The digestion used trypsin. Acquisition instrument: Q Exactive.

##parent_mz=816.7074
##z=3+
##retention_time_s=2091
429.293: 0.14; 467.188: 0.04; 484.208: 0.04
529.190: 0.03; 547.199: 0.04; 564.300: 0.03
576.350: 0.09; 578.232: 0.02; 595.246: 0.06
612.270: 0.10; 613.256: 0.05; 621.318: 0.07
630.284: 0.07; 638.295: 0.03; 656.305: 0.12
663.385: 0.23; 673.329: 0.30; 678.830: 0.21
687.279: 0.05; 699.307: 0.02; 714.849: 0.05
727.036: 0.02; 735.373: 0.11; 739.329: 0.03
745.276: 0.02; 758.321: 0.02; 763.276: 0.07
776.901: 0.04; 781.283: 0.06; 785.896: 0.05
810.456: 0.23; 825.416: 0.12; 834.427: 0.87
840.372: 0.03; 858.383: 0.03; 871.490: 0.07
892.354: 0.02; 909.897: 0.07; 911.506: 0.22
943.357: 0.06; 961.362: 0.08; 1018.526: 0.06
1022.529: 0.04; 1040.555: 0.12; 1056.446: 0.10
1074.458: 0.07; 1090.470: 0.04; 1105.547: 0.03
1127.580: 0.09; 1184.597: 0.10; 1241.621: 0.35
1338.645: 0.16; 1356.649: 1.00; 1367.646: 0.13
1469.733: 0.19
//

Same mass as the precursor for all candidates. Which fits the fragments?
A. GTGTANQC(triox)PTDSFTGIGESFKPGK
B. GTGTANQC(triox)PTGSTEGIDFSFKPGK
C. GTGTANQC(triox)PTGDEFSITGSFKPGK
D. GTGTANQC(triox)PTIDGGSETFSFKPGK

D. Series b and y, matched ions: 10 for A, 11 for B, 10 for C and 19 for D.

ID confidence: fairly high
Assigned peaks:
m/z 564.30: y10++
m/z 576.35: y5
m/z 612.27: b7-H2O
m/z 613.26: b7-NH3
m/z 621.32: y12++
m/z 630.28: b7
m/z 663.39: y6
m/z 678.83: y13++
m/z 735.37: y14++
m/z 763.28: b8-H2O
m/z 776.90: y15-H2O++
m/z 781.28: b8
m/z 785.90: y15++
m/z 810.46: y7
m/z 825.42: y16-H2O++
m/z 834.43: y16++
m/z 911.51: y8
m/z 961.36: b10-H2O
m/z 1022.53: y9-H2O
m/z 1040.56: y9
m/z 1074.46: b21++
m/z 1127.58: y10
m/z 1184.60: y11
m/z 1241.62: y12
m/z 1338.65: y13-H2O
m/z 1356.65: y13
m/z 1469.73: y14